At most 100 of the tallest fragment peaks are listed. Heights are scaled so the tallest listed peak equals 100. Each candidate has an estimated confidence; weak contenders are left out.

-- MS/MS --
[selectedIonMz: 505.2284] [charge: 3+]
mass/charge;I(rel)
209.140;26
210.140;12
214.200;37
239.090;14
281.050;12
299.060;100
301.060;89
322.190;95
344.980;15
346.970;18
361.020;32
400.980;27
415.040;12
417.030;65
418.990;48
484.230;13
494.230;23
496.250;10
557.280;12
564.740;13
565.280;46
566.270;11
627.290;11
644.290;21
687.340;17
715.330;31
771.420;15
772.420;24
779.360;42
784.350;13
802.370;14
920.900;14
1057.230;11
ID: ERPSSSASM[Oxidation]AGDFR
Probability correct: 0.90
PTMs: oxidation on M9 | Formula: C60H96N20O24S | Calculated monoisotopic mass: 1512.6627 Da | Error: +0.4 ppm | Bond coverage: 6 of 13 | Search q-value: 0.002 | Source protein: Sorbin and SH3 domain-containing protein 2 (Sorbs2, O35413) | Observed mass: 1512.663 Da | Residues the ladder does not order: E1-S6, G11-D12, F13-R14
Matched peaks: y2 at 322.190, y4 at 494.230, y5 at 565.280, b6 at 644.290, b7 at 715.330, b8 at 802.370, b8-H2O at 784.350, a7 at 687.340

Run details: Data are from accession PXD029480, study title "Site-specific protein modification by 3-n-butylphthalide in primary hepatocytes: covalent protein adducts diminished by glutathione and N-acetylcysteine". Species: Rattus norvegicus. The protease here was trypsin. Data were collected on Q Exactive HF-X.